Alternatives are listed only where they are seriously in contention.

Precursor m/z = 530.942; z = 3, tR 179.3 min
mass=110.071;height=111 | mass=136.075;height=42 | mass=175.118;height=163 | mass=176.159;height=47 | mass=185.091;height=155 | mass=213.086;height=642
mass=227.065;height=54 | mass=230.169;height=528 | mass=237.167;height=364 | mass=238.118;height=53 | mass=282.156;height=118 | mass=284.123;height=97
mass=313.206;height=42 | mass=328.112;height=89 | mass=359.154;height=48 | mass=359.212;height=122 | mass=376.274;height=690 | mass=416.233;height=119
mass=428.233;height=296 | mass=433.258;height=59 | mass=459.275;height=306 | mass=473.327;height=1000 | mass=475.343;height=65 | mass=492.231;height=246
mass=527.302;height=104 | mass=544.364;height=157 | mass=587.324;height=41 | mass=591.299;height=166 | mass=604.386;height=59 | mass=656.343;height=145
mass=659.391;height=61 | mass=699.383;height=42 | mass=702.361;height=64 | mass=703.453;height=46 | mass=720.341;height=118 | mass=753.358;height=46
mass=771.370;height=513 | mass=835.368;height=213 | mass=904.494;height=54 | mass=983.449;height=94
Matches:
* (+229.16)-M(+15.99)DVEDPDAPK(+229.16) (prob. 99%)
Elemental formula: C62[13C]8H113N13[15N]2O24S
Bonds covered: 8 of 9
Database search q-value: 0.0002
Protein match: Uncharacterized protein (CHLRE_01g029350v5, A0A2K3E6N2)
Protein's organism: Chlamydomonas reinhardtii
Precursor neutral mass: 1589.804 Da
Ion assignments: int(DP-CO) 185.091; int(DP) 213.086; cleaved tag 230.169; y_2++ 237.167; int(PDA) 284.123; int(DPD) 328.112; y_1 376.274; b_2-CH4SO 428.233; y_2 473.327; b_2 492.231; b_3-CH4SO 527.302; y_3 544.364; b_3 591.299; b_4-CH4SO 656.343; y_4 659.391; b_4 720.341; b_5-CH4SO 771.370; b_5 835.368; b_7-CH4SO 983.449

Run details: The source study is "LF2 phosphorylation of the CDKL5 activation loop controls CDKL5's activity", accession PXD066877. Sample origin: Chlamydomonas reinhardtii. Sample conditions: method: TMT 6-plex, Q Exactive Plus. The proteins had been digested by trypsin. The method of fragmentation was HCD.